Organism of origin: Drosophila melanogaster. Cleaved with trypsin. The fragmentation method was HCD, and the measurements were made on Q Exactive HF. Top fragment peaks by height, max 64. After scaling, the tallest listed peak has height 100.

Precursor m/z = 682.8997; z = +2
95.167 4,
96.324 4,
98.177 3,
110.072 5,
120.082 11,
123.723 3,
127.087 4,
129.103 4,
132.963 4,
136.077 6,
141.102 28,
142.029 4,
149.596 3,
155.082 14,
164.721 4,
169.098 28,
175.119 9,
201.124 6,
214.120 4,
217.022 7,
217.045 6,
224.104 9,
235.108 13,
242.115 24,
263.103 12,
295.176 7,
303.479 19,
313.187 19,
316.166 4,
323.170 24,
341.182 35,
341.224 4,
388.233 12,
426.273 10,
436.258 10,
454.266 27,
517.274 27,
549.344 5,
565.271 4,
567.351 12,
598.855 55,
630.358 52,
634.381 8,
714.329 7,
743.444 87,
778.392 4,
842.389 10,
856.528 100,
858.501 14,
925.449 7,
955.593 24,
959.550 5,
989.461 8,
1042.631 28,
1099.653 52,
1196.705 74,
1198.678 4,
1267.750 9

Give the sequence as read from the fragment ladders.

At charge 2+, a precursor m/z of 682.8997 gives a neutral mass of 1363.785 Da.

The y-ion series, read from the C-terminus, with a start of 19.018 (water plus a proton):
y1 175.119: +156.101 = R
y3 388.233: +213.114 = a gap that could be G + R, or N + V
y4 517.274: +129.041 = E
y5 630.358: +113.084 = L/I
y6 743.444: +113.086 = L/I
y7 856.528: +113.084 = L/I
y8 955.593: +99.065 = V
y9 1042.631: +87.038 = S
y10 1099.653: +57.022 = G
y11 1196.705: +97.052 = P
y12 1267.750: +71.045 = A
From the end of the y ladder to the whole peptide (MH+): 97.04 = P

The b ions, taken from the N-terminus, build up from a proton (1.007):
b2 169.098: +168.091 = a gap that could be A + P
b4 323.170: +154.072 = a gap that could be G + P

What the steps support is PAPGSVLLLE<213.114>R; they leave the rest open. I and L are not distinguished.

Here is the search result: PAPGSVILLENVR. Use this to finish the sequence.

NV accounts for the 213.114 gap (calc. 213.111).
Calculated mass 1363.782 Da; observed 1363.785 Da.

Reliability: firm
Fragment ions:
175.119,y1
388.233,y3
517.274,y4
630.358,y5
743.444,y6
856.528,y7
955.593,y8
1042.631,y9
1099.653,y10
1196.705,y11
598.855,y11++
1267.750,y12
634.381,y12++
169.098,b2
323.170,b4
141.102,a2
295.176,a4
127.087,internal PG-CO
155.082,internal PG
214.120,internal NV
224.104,internal PGS-H2O
242.115,internal PGS
341.182,internal PGSV
454.266,internal PGSVI
567.351,internal PGSVIL